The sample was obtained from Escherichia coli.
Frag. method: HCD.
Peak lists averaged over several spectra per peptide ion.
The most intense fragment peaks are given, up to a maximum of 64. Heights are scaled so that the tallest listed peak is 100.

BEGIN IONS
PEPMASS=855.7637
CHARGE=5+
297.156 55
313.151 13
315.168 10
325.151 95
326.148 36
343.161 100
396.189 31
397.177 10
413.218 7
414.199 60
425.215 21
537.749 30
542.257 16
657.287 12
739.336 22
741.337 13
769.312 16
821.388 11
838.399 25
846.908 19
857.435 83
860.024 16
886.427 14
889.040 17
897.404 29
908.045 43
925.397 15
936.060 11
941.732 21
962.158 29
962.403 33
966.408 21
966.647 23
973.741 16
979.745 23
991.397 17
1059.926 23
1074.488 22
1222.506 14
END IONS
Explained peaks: 413.218 = y3 +EHK; 542.257 = y4 +E; 657.287 = y5 +D; 886.427 = y7 +TK; 1074.488 = y9 +GM; 537.749 = y9 2+; 397.177 = y10 3+ +D; 991.397 = y18 2+; 1059.926 = y19 2+ +H; 860.024 = y24 3+; 889.040 = y25 3+ +S; 908.045 = y26 3+ +G; 941.732 = y27 3+ +T; 979.745 = y28 3+ +N; 343.161 = b3 +ENV; 414.199 = b4 +A; 739.336 = b7 +PNN; 838.399 = b8 +V; 325.151 = b3-H2O; 396.189 = b4-H2O; 821.388 = b8-NH3; 1222.506 = b12-NH3; 315.168 = a3; 326.148 = internal PNN; 425.215 = internal PNNV
Peptide call: ENVAPNNVDNN[Deamidated]GVNTGSGGTMLHSDGSSMNNDGMTKDEEHK
Confidence in the match: possible
Other possibilities: ENVAPNNVDN[Deamidated]NGVNTGSGGTMLHSDGSSMNNDGMTKDEEHK - unlikely; ENVAPNNVDNNGVN[Deamidated]TGSGGTMLHSDGSSMNNDGMTKDEEHK - unlikely
These differ only in where the modification sits.
From protein: Uncharacterized protein YbgS (ybgS, P0AAV6) | Residues: 51-91 | Protein's organism: Escherichia coli